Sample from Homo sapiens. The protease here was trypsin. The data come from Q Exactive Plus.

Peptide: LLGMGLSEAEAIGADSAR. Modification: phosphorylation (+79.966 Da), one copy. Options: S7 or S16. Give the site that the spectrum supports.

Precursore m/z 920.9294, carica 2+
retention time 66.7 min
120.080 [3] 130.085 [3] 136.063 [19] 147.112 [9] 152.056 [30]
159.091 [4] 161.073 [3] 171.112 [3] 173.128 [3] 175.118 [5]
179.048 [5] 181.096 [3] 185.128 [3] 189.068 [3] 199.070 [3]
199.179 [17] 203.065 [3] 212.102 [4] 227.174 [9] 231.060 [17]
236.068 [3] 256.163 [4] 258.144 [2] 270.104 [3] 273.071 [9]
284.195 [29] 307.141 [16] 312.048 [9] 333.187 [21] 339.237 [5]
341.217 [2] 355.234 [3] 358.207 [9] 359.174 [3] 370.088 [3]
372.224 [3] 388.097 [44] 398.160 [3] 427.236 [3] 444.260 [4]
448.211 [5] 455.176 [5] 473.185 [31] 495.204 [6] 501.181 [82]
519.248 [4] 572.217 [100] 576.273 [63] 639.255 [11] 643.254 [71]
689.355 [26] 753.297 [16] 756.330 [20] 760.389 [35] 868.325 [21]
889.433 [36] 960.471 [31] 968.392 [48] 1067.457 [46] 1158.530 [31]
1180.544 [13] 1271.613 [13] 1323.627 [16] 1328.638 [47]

The modification is placed on S7, which gives LLGMGLS[Phospho]EAEAIGADSAR. Agreement with y6 at 576.273, y8 at 760.389 and y9 at 889.433 is found for S7 but not for S16.

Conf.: confident, 99%
Peak assignments: y1 (175.12) | a2 (199.18) | b2 (227.17) | b3 (284.20) | y3 (333.19) | int(LGMG) (359.17) | y4 (448.21) | y5 (519.25) | y6 (576.27) | y7 (689.36) | y8 (760.39) | y9 (889.43) | y10 (960.47) | y12-H3PO4 (1158.53) | y13-H3PO4 (1271.61) | y14-H3PO4 (1328.64)